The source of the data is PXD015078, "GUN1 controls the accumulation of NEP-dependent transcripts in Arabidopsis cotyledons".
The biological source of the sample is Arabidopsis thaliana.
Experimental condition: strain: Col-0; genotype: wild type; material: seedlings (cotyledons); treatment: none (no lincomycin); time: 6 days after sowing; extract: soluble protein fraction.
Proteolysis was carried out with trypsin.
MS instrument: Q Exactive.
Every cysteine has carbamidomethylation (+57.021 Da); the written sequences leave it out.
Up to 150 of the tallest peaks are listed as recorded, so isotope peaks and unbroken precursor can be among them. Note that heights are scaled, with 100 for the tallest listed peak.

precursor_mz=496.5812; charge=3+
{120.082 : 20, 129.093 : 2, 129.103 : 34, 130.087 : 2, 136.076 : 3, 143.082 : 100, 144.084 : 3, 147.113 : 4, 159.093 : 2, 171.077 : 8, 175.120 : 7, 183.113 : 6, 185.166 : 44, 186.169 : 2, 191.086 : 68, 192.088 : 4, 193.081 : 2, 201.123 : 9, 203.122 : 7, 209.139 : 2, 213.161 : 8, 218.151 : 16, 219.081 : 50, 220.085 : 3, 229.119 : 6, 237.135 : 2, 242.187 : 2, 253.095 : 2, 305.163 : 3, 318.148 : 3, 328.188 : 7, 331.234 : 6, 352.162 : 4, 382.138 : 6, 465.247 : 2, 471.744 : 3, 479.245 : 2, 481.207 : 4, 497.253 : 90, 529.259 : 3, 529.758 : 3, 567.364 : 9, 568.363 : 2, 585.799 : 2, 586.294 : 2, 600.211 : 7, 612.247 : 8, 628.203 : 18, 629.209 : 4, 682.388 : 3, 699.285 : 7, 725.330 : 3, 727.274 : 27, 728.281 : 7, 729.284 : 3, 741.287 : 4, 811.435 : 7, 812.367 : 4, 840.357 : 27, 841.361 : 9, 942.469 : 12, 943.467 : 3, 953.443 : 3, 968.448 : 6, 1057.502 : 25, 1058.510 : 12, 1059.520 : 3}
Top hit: SMVIDMEDHVLKA [0.99]
Modifications: none
Molecular formula: C63H106N16O21S2
Error: +3.9 ppm
Share of listed intensity explained: 35%
Backbone bonds with an ion: 9 of 12
Stretches of unproven order: S1-M2, H9-V10, K12-A13
Identified fragments: 191.086 (a(2)), 192.088 (a(2) M+1), 201.123 (y(2)-NH3), 218.151 (y(2)), 219.081 (b(2)), 220.085 (b(2) M+1), 318.148 (b(3)), 328.188 (internal-VID), 331.234 (y(3)), 352.162 (internal-DHV), 382.138 (internal-EDH), 465.247 (internal-DHVL), 471.744 (y(8)^2), 481.207 (internal-EDHV), 529.259 (y(9)^2), 529.758 (y(9)^2 M+1), 567.364 (y(5)), 568.363 (y(5) M+1), 585.799 (y(10)^2), 682.388 (y(6)), 811.435 (y(7)), 942.469 (y(8)), 943.467 (y(8) M+1), 1057.502 (y(9)), 1058.510 (y(9) M+1), 1059.520 (y(9) M+2)